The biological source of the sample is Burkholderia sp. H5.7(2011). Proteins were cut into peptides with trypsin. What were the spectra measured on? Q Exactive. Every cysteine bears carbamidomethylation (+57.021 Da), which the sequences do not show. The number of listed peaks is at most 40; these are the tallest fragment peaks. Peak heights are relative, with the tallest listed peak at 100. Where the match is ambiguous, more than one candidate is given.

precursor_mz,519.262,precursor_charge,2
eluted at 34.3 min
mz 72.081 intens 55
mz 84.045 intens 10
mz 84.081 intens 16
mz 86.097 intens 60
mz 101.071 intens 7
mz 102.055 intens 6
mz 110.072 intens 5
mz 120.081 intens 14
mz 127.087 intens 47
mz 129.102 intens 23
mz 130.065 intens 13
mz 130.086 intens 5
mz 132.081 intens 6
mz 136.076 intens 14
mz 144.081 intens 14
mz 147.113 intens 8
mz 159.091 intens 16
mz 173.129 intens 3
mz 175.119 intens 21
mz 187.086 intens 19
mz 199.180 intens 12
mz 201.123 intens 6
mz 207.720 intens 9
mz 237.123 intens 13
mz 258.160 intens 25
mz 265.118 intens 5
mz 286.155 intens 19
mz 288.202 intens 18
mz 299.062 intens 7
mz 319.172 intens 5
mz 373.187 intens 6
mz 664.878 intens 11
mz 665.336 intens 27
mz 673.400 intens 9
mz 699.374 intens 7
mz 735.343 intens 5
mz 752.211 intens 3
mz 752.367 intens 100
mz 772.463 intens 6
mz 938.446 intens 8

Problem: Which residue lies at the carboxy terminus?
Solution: It is arginine (R).

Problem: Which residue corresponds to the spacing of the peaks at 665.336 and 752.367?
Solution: The residue matching the gap of 87.031 is serine (S), residue mass 87.032.

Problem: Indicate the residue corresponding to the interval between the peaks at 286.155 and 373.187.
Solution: The step is 87.032; serine (S) has residue mass 87.032 and matches it.

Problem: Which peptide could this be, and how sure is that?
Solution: VWSFGATNR 0.95

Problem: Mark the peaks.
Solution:
- 72.081: imm V
- 120.081: imm F
- 159.091: imm W
- 175.119: y1
- 258.160: a2
- 286.155: b2
- 373.187: b3
- 665.336: y6
- 735.343: y7-NH3
- 752.367: y7
- 938.446: y8

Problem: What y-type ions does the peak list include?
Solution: y1, y6, y7 and y8.

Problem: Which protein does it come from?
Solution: Leucine--tRNA ligase (leuS, A0ABN5CYG0, Burkholderia cepacia), residues 678 to 686.